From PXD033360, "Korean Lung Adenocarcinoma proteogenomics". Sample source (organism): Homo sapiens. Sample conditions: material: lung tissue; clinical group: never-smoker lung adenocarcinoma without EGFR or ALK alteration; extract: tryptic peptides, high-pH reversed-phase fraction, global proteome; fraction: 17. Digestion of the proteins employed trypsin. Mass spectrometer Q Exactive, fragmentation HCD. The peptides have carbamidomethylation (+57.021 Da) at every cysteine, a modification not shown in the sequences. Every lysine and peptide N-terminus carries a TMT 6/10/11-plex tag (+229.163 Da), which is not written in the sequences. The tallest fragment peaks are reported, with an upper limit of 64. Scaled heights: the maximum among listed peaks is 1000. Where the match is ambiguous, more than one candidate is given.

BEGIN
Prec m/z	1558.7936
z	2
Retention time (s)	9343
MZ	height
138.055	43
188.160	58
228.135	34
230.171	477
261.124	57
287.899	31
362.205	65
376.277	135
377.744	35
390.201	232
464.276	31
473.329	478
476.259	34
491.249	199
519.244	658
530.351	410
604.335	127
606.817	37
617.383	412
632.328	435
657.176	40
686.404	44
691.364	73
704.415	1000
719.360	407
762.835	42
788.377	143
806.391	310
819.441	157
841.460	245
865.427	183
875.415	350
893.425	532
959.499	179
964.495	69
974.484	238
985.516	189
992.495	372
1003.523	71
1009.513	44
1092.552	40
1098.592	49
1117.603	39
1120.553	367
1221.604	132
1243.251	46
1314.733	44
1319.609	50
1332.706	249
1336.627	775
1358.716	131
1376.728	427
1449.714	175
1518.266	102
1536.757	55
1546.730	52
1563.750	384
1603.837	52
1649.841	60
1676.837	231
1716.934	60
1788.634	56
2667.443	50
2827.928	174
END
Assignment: CELSSSVQTDINLPYLTM[Oxidation]DSSGPK
Confidence: moderate, 80%
Could also be: CELSSSVQTDINLP[Oxidation]YLTMDSSGPK (very weak, 10%)
Organism: Homo sapiens
Peaks accounted for for the first candidate:
- 228.135: internal VQ
- 230.171: whole tag
- 261.124: internal PY
- 362.205: a1
- 376.277: y1
- 390.201: b1
- 473.329: y2
- 491.249: a2
- 519.244: b2
- 530.351: y3
- 604.335: a3
- 617.383: y4
- 632.328: b3
- 686.404: y5-H2O
- 691.364: a4
- 704.415: y5
- 719.360: b4
- 788.377: b5-H2O
- 806.391: b5
- 819.441: y6
- 865.427: a6
- 875.415: b6-H2O
- 893.425: b6
- 964.495: a7
- 974.484: b7-H2O
- 992.495: b7
- 1003.523: y8-CH4SO
- 1092.552: a8
- 1120.553: b8
- 1221.604: b9
- 1319.609: b10-NH3
- 1336.627: b10
- 1376.728: y11-CH4SO
- 1449.714: b11
- 1546.730: b12-NH3
- 1563.750: b12
- 1649.841: y13-H2O
- 1676.837: b13
- 1716.934: y14-CH4SO